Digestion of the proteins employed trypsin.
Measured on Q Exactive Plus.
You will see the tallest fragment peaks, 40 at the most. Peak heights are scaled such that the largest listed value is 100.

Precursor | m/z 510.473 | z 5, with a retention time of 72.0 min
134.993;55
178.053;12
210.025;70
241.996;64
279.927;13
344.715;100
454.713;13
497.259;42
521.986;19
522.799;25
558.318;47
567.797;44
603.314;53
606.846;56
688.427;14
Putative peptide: MNLQHHFLIAMPALQDPIFRR
P(correct): 0.90
PTMs: none
Formula: C116H182N34O27S2
Calculated mass: 2547.3355 Da
Matched intensity: 56%
Cleavages seen: 7 of 20
Neutral mass: 2547.329 Da
Ion assignments: 344.715 [y_5++], 454.713 [b_7++], 522.799 [y_8++], 558.318 [y_9++], 567.797 [b_9++], 603.314 [b_10++], 606.846 [y_10++], 688.427 [y_5+]